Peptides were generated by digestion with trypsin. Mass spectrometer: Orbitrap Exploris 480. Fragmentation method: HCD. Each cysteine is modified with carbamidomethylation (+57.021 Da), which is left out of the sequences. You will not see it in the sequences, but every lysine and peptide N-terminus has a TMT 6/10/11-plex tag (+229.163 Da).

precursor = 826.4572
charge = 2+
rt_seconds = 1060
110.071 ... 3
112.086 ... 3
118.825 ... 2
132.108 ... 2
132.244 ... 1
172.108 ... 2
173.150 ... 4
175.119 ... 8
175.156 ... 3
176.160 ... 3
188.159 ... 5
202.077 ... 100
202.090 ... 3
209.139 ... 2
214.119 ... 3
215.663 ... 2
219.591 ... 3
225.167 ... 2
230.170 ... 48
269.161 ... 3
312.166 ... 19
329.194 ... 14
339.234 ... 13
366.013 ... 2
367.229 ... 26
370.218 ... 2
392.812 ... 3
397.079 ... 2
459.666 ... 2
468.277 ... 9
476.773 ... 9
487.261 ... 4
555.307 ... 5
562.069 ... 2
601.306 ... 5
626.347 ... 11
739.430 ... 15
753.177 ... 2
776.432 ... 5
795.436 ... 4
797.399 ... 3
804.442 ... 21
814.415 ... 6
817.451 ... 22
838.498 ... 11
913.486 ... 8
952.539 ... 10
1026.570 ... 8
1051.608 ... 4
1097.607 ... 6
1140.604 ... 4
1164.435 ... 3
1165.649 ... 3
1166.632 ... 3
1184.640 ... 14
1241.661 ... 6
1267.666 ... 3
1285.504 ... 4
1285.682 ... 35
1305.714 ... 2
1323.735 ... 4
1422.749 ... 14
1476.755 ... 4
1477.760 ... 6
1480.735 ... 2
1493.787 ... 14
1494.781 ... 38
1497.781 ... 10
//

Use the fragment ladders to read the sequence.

For precursor m/z 826.4572 and charge 2+: neutral mass 1650.900 Da.

Series: y; read from: C-terminus; start: water plus a proton (19.018):
y1 175.119: +156.101 = R
y3 329.194: +154.075 = a gap that could be G + P
y5 487.261: +158.067 = a gap that could be A + S, or G + T
y6 601.306: +114.045 = N
y8 814.415: +213.109 = a gap that could be G + R, or N + V
y9 913.486: +99.071 = V
y10 1026.570: +113.084 = L/I
y11 1097.607: +71.037 = A
y12 1184.640: +87.033 = S
y13 1285.682: +101.042 = T
Intact peptide (MH+) less the final y ion: 366.23 = H with the terminal +229.16

The b series is read from the N-terminus and starts from a proton (1.007):
b1 367.229: +366.222 = H with the terminal +229.16
b2 468.277: +101.048 = T
b3 555.307: +87.030 = S
b4 626.347: +71.040 = A
b5 739.430: +113.083 = L/I
b6 838.498: +99.068 = V
b7 952.539: +114.041 = N
b8 1051.608: +99.069 = V
b9 1165.649: +114.041 = N
b11 1323.735: +158.086 = a gap that could be A + S, or G + T
Between the last b ion and the whole peptide (MH+ - H2O): 310.16 = a gap that this step does not resolve

Result: HTSALVNVN<gap 158.086><gap 154.075>R, incomplete where a mass is shown. L = Leu or Ile.

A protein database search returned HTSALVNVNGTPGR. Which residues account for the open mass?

Gap 158.086 -> GT (158.069)
Gap 154.075 -> PG (154.074)
Calculated mass 1650.900 Da; observed 1650.900 Da.

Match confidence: 99%
Identified fragments: immonium H 110.071, immonium R-NH3 112.086, y1 175.119, int(VN) 214.119, tag ion 230.170, y3-NH3 312.166, y3 329.194, a1 339.234, b1 367.229, b2 468.277, b7^2+ 476.773, y5 487.261, b3 555.307, y6 601.306, b4 626.347, b5 739.430, y8 814.415, p-H2O^2+ 817.451, b6 838.498, y9 913.486, b7 952.539, y10 1026.570, b8 1051.608, y11 1097.607, b9 1165.649, y12-H2O 1166.632, y12 1184.640, y13-H2O 1267.666, y13 1285.682, b11-H2O 1305.714, b11 1323.735